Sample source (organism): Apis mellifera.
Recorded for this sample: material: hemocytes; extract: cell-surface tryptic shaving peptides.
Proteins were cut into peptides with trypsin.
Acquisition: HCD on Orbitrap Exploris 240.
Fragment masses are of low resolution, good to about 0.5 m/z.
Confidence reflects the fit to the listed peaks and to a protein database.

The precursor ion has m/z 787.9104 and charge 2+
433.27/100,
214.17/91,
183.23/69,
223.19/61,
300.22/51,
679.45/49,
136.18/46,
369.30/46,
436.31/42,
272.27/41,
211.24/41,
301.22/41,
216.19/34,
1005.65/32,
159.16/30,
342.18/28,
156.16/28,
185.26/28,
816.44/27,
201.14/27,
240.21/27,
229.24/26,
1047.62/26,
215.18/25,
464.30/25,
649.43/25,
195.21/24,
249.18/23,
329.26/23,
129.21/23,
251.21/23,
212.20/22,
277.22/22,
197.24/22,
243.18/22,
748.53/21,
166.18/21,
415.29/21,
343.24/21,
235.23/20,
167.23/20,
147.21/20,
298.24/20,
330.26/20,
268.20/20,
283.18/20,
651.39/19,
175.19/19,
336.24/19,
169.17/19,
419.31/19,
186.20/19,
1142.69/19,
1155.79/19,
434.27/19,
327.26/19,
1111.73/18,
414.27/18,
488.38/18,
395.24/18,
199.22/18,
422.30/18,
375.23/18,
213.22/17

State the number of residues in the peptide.
Its length is 16 residues.

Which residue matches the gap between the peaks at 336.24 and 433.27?
The two peaks differ by 97.03; this matches proline (P), residue mass 97.05.

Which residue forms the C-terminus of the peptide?
M = methionine.

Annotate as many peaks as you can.
166.18	y1 +M[+15.9949]
223.19	y2 +G
336.24	y3 +I
433.27	y4 +P
414.27	y8 2+
1111.73	y12
214.17	b2 +VN
327.26	b3 +I
464.30	b4 +H
649.43	b7 +GGA
748.53	b8 +V
1005.65	b11 +SLG
1142.69	b12 +H
415.29	y4-H2O
197.24	b2-NH3
436.31	a4
434.27	y4 iso1

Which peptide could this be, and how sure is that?
VNIHGGAVSLGHPIGM[+15.9949]
Probability correct: 0.99

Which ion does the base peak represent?
The ion at m/z 433.27 is y4, corresponding to the last 4 residues (PIGM), charge 1+.

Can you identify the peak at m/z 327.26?
It is b3 at m/z 327.26: the first 3 residues (VNI), charge 1+.

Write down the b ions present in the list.
b2, b3, b4, b7, b8, b11 and b12.

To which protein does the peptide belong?
acetyl-CoA C-acetyltransferase (LOC726218, A0A7M7MX98), residues 359 to 374.